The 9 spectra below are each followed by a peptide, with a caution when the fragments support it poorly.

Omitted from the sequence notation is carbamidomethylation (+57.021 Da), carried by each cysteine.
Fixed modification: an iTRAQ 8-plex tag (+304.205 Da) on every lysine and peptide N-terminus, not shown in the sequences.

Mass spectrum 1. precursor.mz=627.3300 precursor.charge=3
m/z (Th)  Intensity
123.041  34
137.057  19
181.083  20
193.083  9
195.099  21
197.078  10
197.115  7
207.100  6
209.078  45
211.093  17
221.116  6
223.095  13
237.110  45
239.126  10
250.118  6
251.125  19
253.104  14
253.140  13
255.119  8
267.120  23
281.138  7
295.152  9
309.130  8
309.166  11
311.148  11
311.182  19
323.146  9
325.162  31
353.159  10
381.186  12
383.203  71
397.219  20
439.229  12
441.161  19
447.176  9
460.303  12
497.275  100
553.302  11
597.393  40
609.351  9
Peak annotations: nothing assigned
Peptide: no reliable match

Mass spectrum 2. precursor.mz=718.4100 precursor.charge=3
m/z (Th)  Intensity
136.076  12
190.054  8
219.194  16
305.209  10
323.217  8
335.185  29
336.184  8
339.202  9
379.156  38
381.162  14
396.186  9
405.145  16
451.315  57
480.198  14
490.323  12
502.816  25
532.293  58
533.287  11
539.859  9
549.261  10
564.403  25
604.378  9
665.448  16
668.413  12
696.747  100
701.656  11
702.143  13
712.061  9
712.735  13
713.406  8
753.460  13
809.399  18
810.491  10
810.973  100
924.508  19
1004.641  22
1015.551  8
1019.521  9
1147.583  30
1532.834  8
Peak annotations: nothing assigned
Peptide: no confident match

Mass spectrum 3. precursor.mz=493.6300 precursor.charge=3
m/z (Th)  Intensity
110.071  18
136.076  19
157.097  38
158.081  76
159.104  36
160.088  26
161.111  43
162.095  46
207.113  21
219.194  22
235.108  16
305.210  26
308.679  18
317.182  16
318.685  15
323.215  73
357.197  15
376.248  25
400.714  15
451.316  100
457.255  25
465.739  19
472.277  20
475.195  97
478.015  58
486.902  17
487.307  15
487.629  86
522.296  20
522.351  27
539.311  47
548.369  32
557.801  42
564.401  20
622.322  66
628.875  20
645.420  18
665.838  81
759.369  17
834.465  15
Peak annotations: imm(Y) = 136.076 | tag ion = 305.210 | y3(2+) = 323.215 | b1 = 376.248 | y1 = 451.316 | p-H2O(3+) = 487.629 | b2 = 539.311 | y2 = 548.369 | y3 = 645.420 | b5 = 834.465
Peptide: AYPPTPPK (confidence 75%)

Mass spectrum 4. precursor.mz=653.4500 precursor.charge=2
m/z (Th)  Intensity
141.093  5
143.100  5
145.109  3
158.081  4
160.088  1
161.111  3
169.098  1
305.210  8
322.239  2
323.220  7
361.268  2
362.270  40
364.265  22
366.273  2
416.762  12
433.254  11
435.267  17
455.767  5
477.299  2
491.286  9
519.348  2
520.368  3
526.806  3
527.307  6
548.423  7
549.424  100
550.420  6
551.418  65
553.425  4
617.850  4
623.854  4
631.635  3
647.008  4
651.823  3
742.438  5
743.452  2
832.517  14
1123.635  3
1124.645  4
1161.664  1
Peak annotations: nothing assigned
Peptide: none found

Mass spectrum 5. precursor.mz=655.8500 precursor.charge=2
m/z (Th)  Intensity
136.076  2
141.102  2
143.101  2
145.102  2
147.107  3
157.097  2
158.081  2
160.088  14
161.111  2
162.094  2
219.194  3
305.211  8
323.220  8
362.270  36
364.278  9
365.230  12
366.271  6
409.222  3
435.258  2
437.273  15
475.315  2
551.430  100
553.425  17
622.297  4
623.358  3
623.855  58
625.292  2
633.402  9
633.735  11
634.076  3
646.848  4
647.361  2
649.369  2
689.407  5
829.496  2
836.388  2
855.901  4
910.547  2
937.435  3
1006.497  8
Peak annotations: nothing assigned
Peptide: unidentified

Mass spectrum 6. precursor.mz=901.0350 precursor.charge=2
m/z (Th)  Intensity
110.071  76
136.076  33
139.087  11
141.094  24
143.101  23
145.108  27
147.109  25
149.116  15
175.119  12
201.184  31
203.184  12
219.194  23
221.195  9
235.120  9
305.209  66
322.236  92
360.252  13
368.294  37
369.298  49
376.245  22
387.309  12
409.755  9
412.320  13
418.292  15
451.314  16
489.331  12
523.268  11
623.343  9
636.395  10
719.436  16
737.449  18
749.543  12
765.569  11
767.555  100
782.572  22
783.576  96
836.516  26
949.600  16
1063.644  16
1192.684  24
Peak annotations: imm(H) = 110.071 | tag ion = 305.209 | b1 = 376.245 | b3 = 636.395 | b4-H2O = 719.436 | b4 = 737.449 | b5 = 836.516 | b6 = 949.600 | b7 = 1063.644 | b8 = 1192.684
Peptide: AFLTVLNEHVLLQ (confidence 70%)

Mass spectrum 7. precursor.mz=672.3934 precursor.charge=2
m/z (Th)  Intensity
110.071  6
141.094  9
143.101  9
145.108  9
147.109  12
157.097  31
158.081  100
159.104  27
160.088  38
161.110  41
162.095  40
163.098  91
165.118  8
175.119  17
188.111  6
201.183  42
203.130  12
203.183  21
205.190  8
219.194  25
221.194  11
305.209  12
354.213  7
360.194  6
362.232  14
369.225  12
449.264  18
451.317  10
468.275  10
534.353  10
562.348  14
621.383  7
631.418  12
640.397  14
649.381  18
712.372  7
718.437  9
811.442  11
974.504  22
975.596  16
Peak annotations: tag ion = 305.209 | b1 = 362.232 | b2 = 449.264 | y1 = 451.317 | a3 = 534.353 | b3 = 562.348 | a4 = 621.383 | p-CH4SO(2+) = 640.397 | b4 = 649.381 | y4-CH4SO = 718.437
Peptide: GSLSPM[Oxidation]K (confidence 75%)

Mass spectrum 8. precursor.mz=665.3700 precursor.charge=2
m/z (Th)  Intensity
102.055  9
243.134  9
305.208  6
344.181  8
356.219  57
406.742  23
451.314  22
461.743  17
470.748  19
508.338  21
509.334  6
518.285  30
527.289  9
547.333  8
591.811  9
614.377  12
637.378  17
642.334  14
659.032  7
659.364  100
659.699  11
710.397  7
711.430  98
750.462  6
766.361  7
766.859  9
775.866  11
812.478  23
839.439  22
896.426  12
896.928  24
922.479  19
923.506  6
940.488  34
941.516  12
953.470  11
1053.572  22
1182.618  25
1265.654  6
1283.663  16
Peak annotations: nothing assigned
Peptide: none found

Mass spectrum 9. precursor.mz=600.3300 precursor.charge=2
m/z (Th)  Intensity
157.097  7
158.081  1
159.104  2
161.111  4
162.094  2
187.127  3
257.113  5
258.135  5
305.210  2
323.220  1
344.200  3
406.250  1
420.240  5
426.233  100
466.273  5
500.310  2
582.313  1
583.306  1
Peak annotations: nothing assigned
Peptide: unidentified

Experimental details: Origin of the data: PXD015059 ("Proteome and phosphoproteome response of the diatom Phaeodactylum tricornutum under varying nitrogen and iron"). Material from Phaeodactylum tricornutum was analysed. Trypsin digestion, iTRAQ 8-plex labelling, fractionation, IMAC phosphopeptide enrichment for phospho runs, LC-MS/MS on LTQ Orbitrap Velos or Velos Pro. The protein sample was treated with trypsin for digestion. Acquired on LTQ Orbitrap Velos.